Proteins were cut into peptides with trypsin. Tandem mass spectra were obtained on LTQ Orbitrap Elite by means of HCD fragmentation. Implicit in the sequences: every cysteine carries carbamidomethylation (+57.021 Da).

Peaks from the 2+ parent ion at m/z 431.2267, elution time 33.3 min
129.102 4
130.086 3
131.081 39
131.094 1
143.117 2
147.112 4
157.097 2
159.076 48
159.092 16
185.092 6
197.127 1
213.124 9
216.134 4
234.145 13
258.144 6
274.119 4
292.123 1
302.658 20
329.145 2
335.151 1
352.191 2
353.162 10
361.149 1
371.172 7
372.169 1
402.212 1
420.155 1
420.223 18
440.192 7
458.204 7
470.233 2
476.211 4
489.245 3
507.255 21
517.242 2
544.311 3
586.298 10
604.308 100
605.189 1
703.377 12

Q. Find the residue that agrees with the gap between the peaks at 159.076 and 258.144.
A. The gap is 99.068, which matches valine (V), residue mass 99.068.

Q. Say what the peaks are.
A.
m/z 129.10: y1-H2O
m/z 130.09: y1-NH3
m/z 131.08: a2
m/z 147.11: y1
m/z 157.10: int. PS-CO
m/z 159.08: b2
m/z 159.09: W immonium
m/z 185.09: int. PS
m/z 197.13: int. VP
m/z 216.13: y2-H2O
m/z 234.15: y2
m/z 258.14: b3
m/z 274.12: int. SW
m/z 302.66: y5++
m/z 352.19: y6++
m/z 353.16: int. PSW-H2O
m/z 361.15: int. SWS
m/z 371.17: int. PSW
m/z 402.21: y3-H2O
m/z 420.22: y3
m/z 458.20: int. PSWS
m/z 489.25: y4-H2O
m/z 507.26: y4
m/z 586.30: y5-H2O
m/z 604.31: y5
m/z 703.38: y6

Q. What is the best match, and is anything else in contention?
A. SAVPSWSK
Confidence: very strong, 99%
Runners-up: none close

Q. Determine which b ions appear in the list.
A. b2 and b3.

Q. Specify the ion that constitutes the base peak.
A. Identity of m/z 604.308: y5 - the last 5 residues (PSWSK), charge 1+.

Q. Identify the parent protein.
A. Serine/threonine-protein phosphatase 2A activator (PTPA, Q15257), residues 314 to 321.